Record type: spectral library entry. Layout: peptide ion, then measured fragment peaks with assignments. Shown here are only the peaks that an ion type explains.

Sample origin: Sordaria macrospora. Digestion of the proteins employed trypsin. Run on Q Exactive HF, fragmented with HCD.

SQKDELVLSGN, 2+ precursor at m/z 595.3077
[84.082, 14] [immonium K-NH3]; [86.097, 40] [immonium L/I]; [87.056, 7] [immonium N]; [133.061, 100] [y1]; [145.061, 11] [int. SG]; [173.056, 42] [y2-NH3];
[173.129, 5] [int. LS-CO]; [190.082, 43] [y2]; [201.123, 6] [int. LS]; [216.096, 11] [b2]; [260.089, 7] [y3-NH3]; [277.115, 34] [y3];
[358.164, 6] [int. DEL]; [373.172, 4] [y4-NH3]; [390.199, 11] [y4]; [457.228, 6] [int. DELV]; [459.217, 6] [b4]; [585.325, 15] [y6-NH3];
[588.264, 6] [b5]; [683.330, 6] [b6-H2O]; [701.353, 23] [b6]; [772.422, 4] [a7]; [782.403, 3] [b7-H2O]; [800.422, 24] [b7];
[913.493, 4] [b8]
Posterior probability: 99%